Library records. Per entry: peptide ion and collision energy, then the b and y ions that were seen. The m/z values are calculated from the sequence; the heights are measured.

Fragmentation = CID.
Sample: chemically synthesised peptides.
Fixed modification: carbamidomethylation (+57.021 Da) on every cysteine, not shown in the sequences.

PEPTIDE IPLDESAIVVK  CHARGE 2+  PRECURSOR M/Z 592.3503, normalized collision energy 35
211.144 (32) b2 / 246.181 (17) y2 / 324.228 (11) b3 / 345.250 (17) y3 / 373.226 (1) y7++ / 439.255 (21) b4 / 458.334 (9) y4 / 487.282 (16) y9++ /
529.371 (12) y5 / 535.808 (999) y10++ / 568.298 (13) b5 / 616.403 (39) y6 / 655.330 (3) b6 / 726.367 (14) b7 / 745.445 (50) y7 / 839.451 (19) b8 /
860.472 (145) y8 / 938.519 (27) b9 / 973.556 (145) y9 / 1037.588 (13) b10 / 1070.609 (51) y10

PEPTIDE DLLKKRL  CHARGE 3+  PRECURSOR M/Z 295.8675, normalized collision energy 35
132.102 (4) y1 / 144.605 (1) y2++ / 208.653 (10) y3++ / 229.118 (55) b2 / 235.652 (2) b4++ / 272.700 (78) y4++ / 288.203 (15) y2 / 329.242 (999) y5++ /
342.202 (2) b3 / 377.750 (103) b6++ / 385.784 (161) y6++ / 416.298 (67) y3 / 470.297 (1) b4 / 544.393 (7) y4 / 598.392 (1) b5 / 657.477 (1) y5

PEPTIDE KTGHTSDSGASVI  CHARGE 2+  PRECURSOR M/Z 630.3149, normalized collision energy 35
230.150 (2) b2 / 231.170 (19) y2 / 287.171 (2) b3 / 318.202 (7) y3 / 389.239 (4) y4 / 407.688 (2) b8++ / 424.230 (27) b4 / 436.199 (3) b9++ /
446.261 (7) y5 / 471.717 (48) b10++ / 487.233 (4) y10++ / 515.233 (214) b11++ / 515.744 (214) y11++ / 525.278 (23) b5 / 533.293 (48) y6 / 564.768 (999) b12++ /
566.267 (19) y12++ / 612.310 (78) b6 / 648.320 (6) y7 / 727.337 (53) b7 / 735.352 (13) y8 / 814.369 (29) b8 / 836.400 (18) y9 / 871.390 (29) b9 /
942.428 (82) b10 / 973.458 (5) y10 / 1029.460 (70) b11 / 1030.480 (35) y11 / 1128.528 (19) b12 / 1131.528 (16) y12

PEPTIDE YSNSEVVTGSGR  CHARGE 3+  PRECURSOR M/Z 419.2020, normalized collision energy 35
160.090 (5) y3++ / 175.119 (22) y1 / 188.601 (6) y4++ / 232.140 (11) y2 / 239.124 (238) y5++ / 251.103 (59) b2 / 288.659 (361) y6++ / 319.172 (42) y3 /
338.193 (39) y7++ / 365.146 (19) b3 / 376.194 (651) y4 / 402.714 (56) y8++ / 446.230 (19) y9++ / 452.178 (8) b4 / 477.242 (999) y5 / 503.252 (51) y10++ /
546.768 (23) y11++ / 576.310 (108) y6 / 581.220 (125) b5 / 675.378 (9) y7 / 680.289 (638) b6 / 779.357 (233) b7 / 804.421 (1) y8 / 880.405 (1) b8

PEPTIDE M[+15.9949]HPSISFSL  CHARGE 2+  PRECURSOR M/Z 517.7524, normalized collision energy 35
219.134 (380) y2 / 235.097 (51) b4++ / 285.102 (54) b2 / 335.155 (6) b6++ / 366.202 (116) y3 / 382.154 (6) b3 / 408.689 (47) b7++ / 444.235 (6) y8++ /
452.205 (999) b8++ / 453.234 (137) y4 / 469.186 (25) b4 / 566.318 (17) y5 / 582.270 (295) b5 / 653.350 (3) y6 / 669.302 (195) b6 / 750.403 (65) y7 /
816.371 (673) b7 / 887.462 (9) y8 / 903.403 (366) b8

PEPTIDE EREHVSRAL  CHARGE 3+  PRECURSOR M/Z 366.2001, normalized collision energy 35
132.102 (16) y1 / 180.124 (1) y3++ / 203.139 (8) y2 / 208.100 (1) b3++ / 223.640 (10) y4++ / 273.174 (221) y5++ / 276.630 (384) b4++ / 286.151 (26) b2 /
326.164 (164) b5++ / 341.703 (60) y6++ / 359.240 (50) y3 / 406.225 (24) y7++ / 415.194 (52) b3 / 446.272 (999) y4 / 484.275 (27) y8++ / 545.341 (405) y5 /
552.253 (476) b4 / 651.321 (1) b5 / 682.399 (1) y6 / 811.442 (1) y7

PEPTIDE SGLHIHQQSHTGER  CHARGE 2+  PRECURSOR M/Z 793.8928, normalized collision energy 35
304.162 (1) y2 / 361.183 (43) y3 / 395.204 (222) b4 / 451.236 (4) b8++ / 462.231 (120) y4 / 508.288 (306) b5 / 540.253 (50) y9++ / 596.794 (44) y10++ /
599.290 (92) y5 / 613.805 (8) b11++ / 645.347 (195) b6 / 665.324 (348) y11++ / 686.322 (200) y6 / 706.837 (12) b13++ / 721.866 (99) y12++ / 750.377 (29) y13++ /
773.405 (162) b7 / 814.380 (212) y7 / 901.464 (89) b8 / 942.439 (352) y8 / 988.496 (51) b9 / 1079.498 (999) y9 / 1125.555 (53) b10 / 1192.582 (272) y10 /
1226.603 (26) b11 / 1283.624 (10) b12 / 1329.641 (12) y11 / 1412.667 (92) b13

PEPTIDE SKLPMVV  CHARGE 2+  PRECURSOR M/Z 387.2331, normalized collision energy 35
118.086 (157) y1 / 216.134 (195) b2 / 217.155 (131) y2 / 279.159 (5) b5++ / 328.694 (402) b6++ / 329.218 (402) b3 / 343.717 (1) y6++ / 348.195 (17) y3 /
426.271 (19) b4 / 445.248 (128) y4 / 557.312 (249) b5 / 558.332 (420) y5 / 656.380 (999) b6 / 686.427 (3) y6

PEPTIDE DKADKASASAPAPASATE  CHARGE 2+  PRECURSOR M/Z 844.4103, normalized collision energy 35
244.129 (4) b2 / 249.108 (15) y2 / 315.166 (20) b3 / 320.145 (3) y3 / 407.177 (17) y4 / 430.193 (71) b4 / 437.717 (1) b9++ / 473.235 (17) b10++ /
478.214 (16) y5 / 521.762 (12) b11++ / 557.280 (153) b12++ / 558.288 (81) b5 / 575.267 (808) y6 / 605.807 (18) b13++ / 629.325 (73) b6 / 641.325 (70) b14++ /
646.304 (51) y7 / 684.841 (75) b15++ / 687.331 (34) y15++ / 716.357 (108) b7 / 720.360 (227) b16++ / 743.357 (891) y8 / 770.884 (196) b17++ / 787.394 (463) b8 /
814.394 (311) y9 / 874.427 (267) b9 / 901.426 (166) y10 / 945.464 (999) b10 / 972.463 (89) y11 / 1042.516 (65) b11 / 1059.495 (86) y12 / 1113.553 (993) b12 /
1130.532 (60) y13 / 1210.606 (18) b13 / 1258.627 (82) y14 / 1281.643 (138) b14 / 1368.675 (23) b15 / 1373.654 (35) y15 / 1439.713 (28) b16 / 1444.691 (58) y16 /
1540.760 (1) b17 / 1572.786 (1) y17

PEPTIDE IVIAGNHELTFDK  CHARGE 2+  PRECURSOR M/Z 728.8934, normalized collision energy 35
213.160 (27) b2 / 262.140 (28) y2 / 326.244 (40) b3 / 353.206 (2) b7++ / 397.281 (33) b4 / 409.208 (44) y3 / 445.224 (15) y7++ / 454.302 (9) b5 /
474.269 (8) b9++ / 502.246 (106) y8++ / 510.256 (111) y4 / 524.793 (10) b10++ / 530.757 (54) y9++ / 566.275 (199) y10++ / 568.345 (31) b6 / 598.327 (10) b11++ /
622.817 (999) y11++ / 623.340 (999) y5 / 655.841 (34) b12++ / 672.351 (159) y12++ / 705.404 (62) b7 / 752.383 (71) y6 / 834.447 (66) b8 / 889.441 (100) y7 /
947.531 (121) b9 / 1003.484 (77) y8 / 1048.579 (47) b10 / 1060.506 (351) y9 / 1131.543 (276) y10 / 1195.647 (50) b11 / 1244.627 (218) y11 / 1310.674 (216) b12 /
1343.695 (6) y12

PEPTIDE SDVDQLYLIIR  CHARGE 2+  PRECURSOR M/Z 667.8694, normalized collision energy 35
203.066 (9) b2 / 288.203 (232) y2 / 302.135 (50) b3 / 339.221 (4) y5++ / 401.287 (305) y3 / 417.162 (70) b4 / 459.792 (5) y7++ / 514.371 (418) y4 /
517.306 (27) y8++ / 545.220 (99) b5 / 566.840 (233) y9++ / 624.353 (37) y10++ / 658.304 (999) b6 / 677.434 (573) y5 / 790.519 (261) y6 / 821.368 (234) b7 /
918.577 (170) y7 / 934.452 (268) b8 / 1033.604 (254) y8 / 1047.536 (347) b9 / 1132.672 (59) y9 / 1160.620 (189) b10

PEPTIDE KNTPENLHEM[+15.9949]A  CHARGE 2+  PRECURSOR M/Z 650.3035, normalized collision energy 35
237.090 (99) y2 / 243.145 (40) b2 / 342.669 (18) b6++ / 344.193 (82) b3 / 366.133 (16) y3 / 399.211 (91) b7++ / 430.184 (58) y7++ / 441.246 (70) b4 /
503.192 (209) y4 / 529.235 (63) y9++ / 532.262 (93) b9++ / 570.288 (332) b5 / 586.256 (938) y10++ / 605.780 (999) b10++ / 616.276 (159) y5 / 684.331 (75) b6 /
797.415 (80) b7 / 859.361 (55) y7 / 934.474 (111) b8 / 956.414 (204) y8 / 1057.462 (113) y9 / 1063.517 (117) b9 / 1171.505 (96) y10